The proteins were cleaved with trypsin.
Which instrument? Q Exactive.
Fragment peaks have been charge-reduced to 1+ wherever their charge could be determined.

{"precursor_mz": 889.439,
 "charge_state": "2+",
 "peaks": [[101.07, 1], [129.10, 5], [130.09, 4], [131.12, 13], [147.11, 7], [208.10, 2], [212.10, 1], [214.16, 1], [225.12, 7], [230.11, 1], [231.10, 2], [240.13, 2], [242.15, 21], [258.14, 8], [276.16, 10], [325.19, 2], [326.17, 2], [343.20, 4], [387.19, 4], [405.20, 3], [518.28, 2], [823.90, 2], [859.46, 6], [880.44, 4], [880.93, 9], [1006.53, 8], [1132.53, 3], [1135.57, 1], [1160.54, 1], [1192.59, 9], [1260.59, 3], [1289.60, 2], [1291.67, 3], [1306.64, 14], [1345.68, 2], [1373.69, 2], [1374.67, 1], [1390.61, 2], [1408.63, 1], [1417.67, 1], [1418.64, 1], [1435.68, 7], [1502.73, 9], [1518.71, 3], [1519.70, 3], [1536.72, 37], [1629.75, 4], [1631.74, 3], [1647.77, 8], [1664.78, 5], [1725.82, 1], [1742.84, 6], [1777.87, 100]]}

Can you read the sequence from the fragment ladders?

Charge 2+ and m/z 889.439 put the neutral mass of the precursor at 1776.863 Da.

From the C-terminus, the y series, with water plus one proton (19.018) as its origin:
y1 147.11: +128.09 = K
y2 276.16: +129.05 = E
y3 405.20: +129.04 = E
y4 518.28: +113.08 = L/I
y 859.46: +341.18 = a gap, left open
y 1006.53: +147.07 = F
y 1135.57: +129.04 = E
y 1192.59: +57.02 = G
y 1306.64: +114.05 = N
y 1435.68: +129.04 = E
y 1536.72: +101.04 = T
y 1664.78: +128.06 = Q
Subtracting the last y ion from MH+: 113.09 = L/I

From the N-terminus, the b series, with one proton (1.007) as its origin:
b2 242.15: +241.14 = possibly L/I + Q
b3 343.20: +101.05 = T
b 1132.53: +789.33 = a gap, left open
b 1260.59: +128.06 = Q
b 1373.69: +113.10 = L/I
b 1502.73: +129.04 = E
From the final b ion to the whole peptide (MH+ minus water): 257.13 = possibly A + W, or E + K, or R + T

Between the cleavages of b 1132.53 and y 859.46, by the precursor mass: 213.11 = possibly G + R, or N + V

These singly charged ions give only part of the sequence: LQTENGEF<gap 213.11>QLEEK. Each L may be isoleucine.

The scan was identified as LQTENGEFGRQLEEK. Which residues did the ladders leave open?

GR weighs 213.123, for the gap of 213.11.
Its calculated mass is 1776.864 Da, and the precursor gives 1776.863.

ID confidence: 0.99
Identified fragments: 101.07 -> immonium Q; 129.10 -> y1-H2O; 130.09 -> y1-NH3; 147.11 -> y1; 212.10 -> internal QT-H2O; 214.16 -> a2; 225.12 -> b2-NH3; 230.11 -> internal QT; 231.10 -> internal TE; 242.15 -> b2; 258.14 -> y2-H2O; 276.16 -> y2; 325.19 -> b3-H2O; 326.17 -> b3-NH3; 343.20 -> b3; 387.19 -> y3-H2O; 405.20 -> y3; 518.28 -> y4; 823.90 -> y14-H2O^2; 859.46 -> y7; 880.44 -> precursor-H2O^2; 880.93 -> precursor-NH3^2; 1006.53 -> y8; 1132.53 -> b10; 1135.57 -> y9; 1192.59 -> y10; 1260.59 -> b11; 1289.60 -> y11-NH3; 1306.64 -> y11; 1345.68 -> a12; 1373.69 -> b12; 1417.67 -> y12-H2O; 1418.64 -> y12-NH3; 1435.68 -> y12; 1502.73 -> b13; 1518.71 -> y13-H2O; 1519.70 -> y13-NH3; 1536.72 -> y13; 1631.74 -> b14; 1647.77 -> y14-NH3; 1664.78 -> y14; 1777.87 -> precursor